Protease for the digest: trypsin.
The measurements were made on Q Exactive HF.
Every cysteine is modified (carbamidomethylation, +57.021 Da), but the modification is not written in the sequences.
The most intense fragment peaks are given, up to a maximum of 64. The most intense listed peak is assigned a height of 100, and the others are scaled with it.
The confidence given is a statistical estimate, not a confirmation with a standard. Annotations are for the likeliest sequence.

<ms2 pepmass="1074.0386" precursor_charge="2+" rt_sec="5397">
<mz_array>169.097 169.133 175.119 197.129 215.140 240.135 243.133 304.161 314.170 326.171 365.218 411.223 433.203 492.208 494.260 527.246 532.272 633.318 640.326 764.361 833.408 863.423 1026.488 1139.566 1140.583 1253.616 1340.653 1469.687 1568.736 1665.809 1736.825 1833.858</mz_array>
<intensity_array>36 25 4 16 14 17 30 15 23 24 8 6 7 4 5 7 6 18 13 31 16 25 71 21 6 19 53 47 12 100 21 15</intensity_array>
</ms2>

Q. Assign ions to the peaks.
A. y1 +R at 175.119; y2 +E at 304.161; y3 +E at 433.203; y4 +V at 532.272; y5 +T at 633.318; y6 +M at 764.361; y7 +V at 863.423; y8 +Y at 1026.488; y9 +I at 1139.566; y10 +N at 1253.616; y11 +S at 1340.653; y12 +E at 1469.687; y14 +PV at 1665.809; y14²⁺ at 833.408; b2 +IE at 243.133; b3 +A at 314.170; b4 +P at 411.223; a2 at 215.140; AP internal at 169.097; PV-CO internal at 169.133; PV internal at 197.129; APA internal at 240.135; PVE internal at 326.171; PAPV internal at 365.218; PAPVE internal at 494.260; PVESN internal at 527.246; PVESNI internal at 640.326

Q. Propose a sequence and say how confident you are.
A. IEAPAPVESNIYVMTVEER
Reliability: 99%

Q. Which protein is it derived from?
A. Glutamine synthetase (glnA, A0AAX1K149), residues 366 to 384.